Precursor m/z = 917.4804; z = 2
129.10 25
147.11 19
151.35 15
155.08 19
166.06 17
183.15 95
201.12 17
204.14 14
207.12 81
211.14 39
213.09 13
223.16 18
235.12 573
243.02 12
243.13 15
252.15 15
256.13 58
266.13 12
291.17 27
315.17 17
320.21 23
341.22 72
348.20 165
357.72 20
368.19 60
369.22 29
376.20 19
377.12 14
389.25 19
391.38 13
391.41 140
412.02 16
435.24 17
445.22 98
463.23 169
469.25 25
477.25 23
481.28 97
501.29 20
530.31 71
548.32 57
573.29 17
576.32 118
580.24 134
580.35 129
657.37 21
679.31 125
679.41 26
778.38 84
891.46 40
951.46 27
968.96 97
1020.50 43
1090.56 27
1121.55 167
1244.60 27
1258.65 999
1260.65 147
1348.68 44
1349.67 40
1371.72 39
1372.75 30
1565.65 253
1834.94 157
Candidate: EVPHIPAAQIVVC(cam)ESGK
Match probability: 0.99
Molecular formula: C80H132N22O25S
Mass error: +0.4 ppm
Intensity explained: 50%
Bonds covered: 10 of 16
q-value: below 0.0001
Observed mass: 1832.946 Da
Residues whose order the peaks leave open: E1-H4, P6-A7, A8-Q9, C13-E14
Ion assignments: y_1-H2O 129.10, y_1 147.11, a_2 201.12, y_2 204.14, y_3 291.17, QIV internal 341.22, PHI internal 348.20, PAAQ internal 368.19, C(cam)ES internal 377.12, a_4 435.24, b_4-H2O 445.22, b_4 463.23, PAAQI internal 481.28, a_5 548.32, b_5 576.32, y_5 580.24, PAAQIV internal 580.35, y_6 679.31, y_7 778.38, y_8 891.46, y_10 1090.56, y_12 1258.65, y_13 1371.72

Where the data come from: Enzyme: trypsin. Instrument: Q Exactive.